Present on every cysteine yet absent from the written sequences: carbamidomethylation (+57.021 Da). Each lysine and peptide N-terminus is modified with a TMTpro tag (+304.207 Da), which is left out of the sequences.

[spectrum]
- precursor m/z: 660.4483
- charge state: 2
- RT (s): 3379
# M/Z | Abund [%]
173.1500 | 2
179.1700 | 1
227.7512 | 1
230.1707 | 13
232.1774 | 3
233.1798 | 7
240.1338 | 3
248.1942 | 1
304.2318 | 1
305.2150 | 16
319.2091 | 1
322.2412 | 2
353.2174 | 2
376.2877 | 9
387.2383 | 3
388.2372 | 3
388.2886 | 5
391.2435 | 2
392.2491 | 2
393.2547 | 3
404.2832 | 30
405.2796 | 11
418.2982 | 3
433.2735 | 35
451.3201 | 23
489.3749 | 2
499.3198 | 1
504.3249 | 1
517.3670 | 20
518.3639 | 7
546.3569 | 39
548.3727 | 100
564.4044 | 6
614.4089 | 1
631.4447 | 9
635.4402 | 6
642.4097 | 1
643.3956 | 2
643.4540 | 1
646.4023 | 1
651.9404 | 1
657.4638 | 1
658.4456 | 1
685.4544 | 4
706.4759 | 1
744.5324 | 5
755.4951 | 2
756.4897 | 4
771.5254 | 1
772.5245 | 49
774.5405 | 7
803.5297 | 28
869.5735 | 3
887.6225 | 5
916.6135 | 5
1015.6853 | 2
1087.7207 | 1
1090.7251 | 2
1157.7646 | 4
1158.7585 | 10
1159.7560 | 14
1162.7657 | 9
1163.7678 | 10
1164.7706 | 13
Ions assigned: 451.3201 -> y1 +K, 564.4044 -> y2 +L, 635.4402 -> y3 +A, 706.4759 -> y4 +A, 803.5297 -> y5 +P, 916.6135 -> y6 +I, 404.2832 -> b1 +V, 517.3670 -> b2 +I, 685.4544 -> b4 +PA, 756.4897 -> b5 +A, 869.5735 -> b6 +L, 376.2877 -> a1, 489.3749 -> a2, 657.4638 -> a4, 651.9404 -> p-NH3++, 240.1338 -> PAA internal, 353.2174 -> IPAA internal, 305.2150 -> intact tag
Candidate sequences:
* VIPAALK | 0.99
PTMs: only the fixed ones; Mass error: -1.0 ppm; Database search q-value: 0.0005; Taxon: Homo sapiens; Observed mass: 1318.882 Da; Order taken from the database: none

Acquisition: The biological material was derived from Homo sapiens. The peptides result from digestion with trypsin. The spectra were recorded with HCD fragmentation.